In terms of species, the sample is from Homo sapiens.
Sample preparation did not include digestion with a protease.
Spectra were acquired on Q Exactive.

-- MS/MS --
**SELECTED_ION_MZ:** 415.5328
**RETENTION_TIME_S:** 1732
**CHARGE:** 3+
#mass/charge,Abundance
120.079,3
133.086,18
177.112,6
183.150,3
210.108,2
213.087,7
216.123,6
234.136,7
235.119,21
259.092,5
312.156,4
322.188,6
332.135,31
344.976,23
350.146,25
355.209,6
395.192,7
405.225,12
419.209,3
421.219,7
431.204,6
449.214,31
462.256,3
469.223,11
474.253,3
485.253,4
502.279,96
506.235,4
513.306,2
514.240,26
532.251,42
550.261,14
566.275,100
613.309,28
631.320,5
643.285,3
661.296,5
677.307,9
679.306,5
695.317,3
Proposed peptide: HPDVTEPM[+15.9949]RF, confident
Mods: oxidation on M8
Formula: C54H81N15O17S
Theoretical neutral mass: 1243.5656 Da
Mass error: +8.8 ppm
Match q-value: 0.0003
Organism: Homo sapiens
Measured neutral mass: 1243.577 Da
Peak annotations: 322.188: y2, 469.223: y3, 566.275: y4, 695.317: y5, 235.119: b2, 350.146: b3, 449.214: b4, 550.261: b5, 679.306: b6, 405.225: y3-CH4SO, 502.279: y4-CH4SO, 631.320: y5-CH4SO, 677.307: y5-H2O, 332.135: b3-H2O, 431.204: b4-H2O, 532.251: b5-H2O, 661.296: b6-H2O, 421.219: a4, 213.087: internal PD, 312.156: internal PDV, 120.079: immonium F